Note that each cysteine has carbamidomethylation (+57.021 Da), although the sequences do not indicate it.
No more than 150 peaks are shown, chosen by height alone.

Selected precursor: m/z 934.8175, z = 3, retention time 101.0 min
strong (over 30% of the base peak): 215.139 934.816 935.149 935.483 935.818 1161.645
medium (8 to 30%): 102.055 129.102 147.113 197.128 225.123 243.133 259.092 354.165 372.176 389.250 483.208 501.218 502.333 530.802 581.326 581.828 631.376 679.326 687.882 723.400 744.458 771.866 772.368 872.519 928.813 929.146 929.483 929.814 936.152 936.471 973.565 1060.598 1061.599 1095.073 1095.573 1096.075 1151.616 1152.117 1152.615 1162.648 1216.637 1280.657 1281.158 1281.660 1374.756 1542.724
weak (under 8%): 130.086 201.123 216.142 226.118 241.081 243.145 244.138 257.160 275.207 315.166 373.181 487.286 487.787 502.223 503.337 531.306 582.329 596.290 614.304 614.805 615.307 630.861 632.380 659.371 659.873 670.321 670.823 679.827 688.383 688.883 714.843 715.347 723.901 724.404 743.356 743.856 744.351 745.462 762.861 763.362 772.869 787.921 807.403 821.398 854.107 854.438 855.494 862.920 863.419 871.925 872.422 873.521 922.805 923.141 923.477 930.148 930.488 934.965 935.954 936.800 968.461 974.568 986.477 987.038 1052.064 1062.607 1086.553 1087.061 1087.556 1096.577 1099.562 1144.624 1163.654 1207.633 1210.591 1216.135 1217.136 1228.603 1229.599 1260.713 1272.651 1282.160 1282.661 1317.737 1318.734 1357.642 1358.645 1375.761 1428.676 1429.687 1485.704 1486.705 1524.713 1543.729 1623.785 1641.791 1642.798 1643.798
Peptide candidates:
#1 ELEELSERLEEAGGVTSTQIELNKK - 0.99
Chemical formula: C118H200N32O46 | Monoisotopic mass: 2801.4294 Da | Error: +0.4 ppm | Bonds covered: 22 of 24 | Protein: Myosin-3 (MYH3, P11055) | Position in protein: 1143-1167 | Measured neutral mass: 2801.431 Da | Order taken from the database: E1-L2, S6-E7
Annotated peaks:
mz,ion
147.113,y1
275.207,y2
389.250,y3
502.333,y4
631.376,y5
744.458,y6
872.519,y7
973.565,y8
487.286,y8^2
1060.598,y9
530.802,y9^2
1161.645,y10
581.326,y10^2
1260.713,y11
630.861,y11^2
1317.737,y12
659.371,y12^2
1374.756,y13
687.882,y13^2
723.400,y14^2
787.921,y15^2
987.038,y18^2
1095.073,y20^2
1151.616,y21^2
1216.135,y22^2
1280.657,y23^2
854.107,y23^3
243.133,b2
372.176,b3
501.218,b4
614.304,b5
986.477,b8
1099.562,b9
1228.603,b10
1357.642,b11
679.326,b11^2
1428.676,b12
714.843,b12^2
1485.704,b13
743.356,b13^2
1542.724,b14
771.866,b14^2
1641.791,b15
821.398,b15^2
871.925,b16^2
129.102,y1-H2O
130.086,y1-NH3
855.494,y7-NH3
1144.624,y10-NH3
1207.633,y22-NH3^2
225.123,b2-H2O
354.165,b3-H2O
483.208,b4-H2O
596.290,b5-H2O
968.461,b8-H2O
1210.591,b10-H2O
670.321,b11-H2O^2
1524.713,b14-H2O
762.861,b14-H2O^2
1623.785,b15-H2O
862.920,b16-H2O^2
102.055,a1
215.139,a2
928.813,precursor-H2O^3
929.146,precursor-NH3^3
934.816,precursor^3
201.123,internal LS
241.081,internal EE-H2O
243.145,internal NK
259.092,internal EE
315.166,internal GGVT
373.181,internal SER
216.142,a2 iso1
244.138,b2 iso1
487.787,y8^2 iso1
502.223,b4 iso1
503.337,y4 iso1
531.306,y9^2 iso1
581.828,y10^2 iso1
582.329,y10^2 iso2
632.380,y5 iso1
659.873,y12^2 iso1
670.823,b11-H2O^2 iso1
679.827,b11^2 iso1
688.383,y13^2 iso1
688.883,y13^2 iso2
715.347,b12^2 iso1
723.901,y14^2 iso1
724.404,y14^2 iso2
743.856,b13^2 iso1
744.351,b13^2 iso2
745.462,y6 iso1
763.362,b14-H2O^2 iso1
772.368,b14^2 iso1
772.869,b14^2 iso2
854.438,y23^3 iso1
863.419,b16-H2O^2 iso1
872.422,b16^2 iso1
873.521,y7 iso1
929.483,precursor-NH3^3 iso1
929.814,precursor-NH3^3 iso2
930.148,precursor-NH3^3 iso3
935.149,precursor^3 iso1
935.483,precursor^3 iso2
935.818,precursor^3 iso3
974.568,y8 iso1
1061.599,y9 iso1
1062.607,y9 iso2
1095.573,y20^2 iso1
1096.075,y20^2 iso2
1096.577,y20^2 iso3
1152.117,y21^2 iso1
1152.615,y21^2 iso2
1162.648,y10 iso1
1163.654,y10 iso2
1216.637,y22^2 iso1
1217.136,y22^2 iso2
1229.599,b10 iso1
1281.158,y23^2 iso1
1281.660,y23^2 iso2
1282.160,y23^2 iso3
1318.734,y12 iso1
1358.645,b11 iso1
1375.761,y13 iso1
1429.687,b12 iso1
1486.705,b13 iso1
1543.729,b14 iso1
1642.798,b15 iso1
1643.798,b15 iso2

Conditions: The sample derives from Homo sapiens. Experimental condition: method: strong cation exchange fractionation; extract: strong cation exchange peptide fraction; fraction: SCX fraction 5. The sample was digested using trypsin. MS2 fragmentation method: HCD.